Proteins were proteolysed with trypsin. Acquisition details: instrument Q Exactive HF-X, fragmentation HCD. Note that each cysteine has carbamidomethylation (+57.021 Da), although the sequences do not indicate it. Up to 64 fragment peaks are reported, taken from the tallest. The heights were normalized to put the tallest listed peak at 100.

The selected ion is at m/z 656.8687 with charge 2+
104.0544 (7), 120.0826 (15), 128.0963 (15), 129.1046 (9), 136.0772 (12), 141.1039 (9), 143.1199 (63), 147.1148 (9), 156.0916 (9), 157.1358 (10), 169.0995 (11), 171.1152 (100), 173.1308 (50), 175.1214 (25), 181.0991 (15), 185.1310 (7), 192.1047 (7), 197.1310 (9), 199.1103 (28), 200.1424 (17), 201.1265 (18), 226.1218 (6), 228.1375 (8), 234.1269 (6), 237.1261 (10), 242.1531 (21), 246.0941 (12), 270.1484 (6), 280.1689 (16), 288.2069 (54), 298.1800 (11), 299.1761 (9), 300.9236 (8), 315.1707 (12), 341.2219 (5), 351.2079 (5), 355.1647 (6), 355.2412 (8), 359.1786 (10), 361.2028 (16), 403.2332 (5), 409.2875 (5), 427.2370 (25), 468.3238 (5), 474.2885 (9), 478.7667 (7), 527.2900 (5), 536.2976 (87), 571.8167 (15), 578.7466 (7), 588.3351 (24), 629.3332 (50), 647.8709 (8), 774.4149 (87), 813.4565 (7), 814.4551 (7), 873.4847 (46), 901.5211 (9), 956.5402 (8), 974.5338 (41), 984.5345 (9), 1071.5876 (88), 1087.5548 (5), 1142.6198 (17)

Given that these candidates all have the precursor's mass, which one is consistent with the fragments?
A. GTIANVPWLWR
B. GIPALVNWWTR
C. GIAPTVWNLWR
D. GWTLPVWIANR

GIAPTVWNLWR, choice C.

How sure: 0.99
Fragment ions: {"b2": 171.1152, "y8": 1071.5876, "y5": 774.4149, "y8(2+)": 536.2976, "a2": 143.1199, "internal TV-28": 173.1308, "y6": 873.4847, "y7": 974.5338, "internal PT": 199.1103, "y1": 175.1214, "y4": 588.3351, "b3": 242.1531, "internal TV": 201.1265, "internal NL-28": 200.1424, "y9": 1142.6198, "internal PTV-18": 280.1689, "y2": 361.2028, "internal PT-18": 181.0991, "y9(2+)": 571.8167, "internal PTV": 298.1800, "internal AP": 169.0995, "internal IA-28": 157.1358, "y3": 474.2885, "internal AP-28": 141.1039, "internal NL": 228.1375, "precursor-18(2+)": 647.8709, "internal IA": 185.1310, "y7-18(2+)": 478.7667, "internal APT": 270.1484, "y8-18(2+)": 527.2900}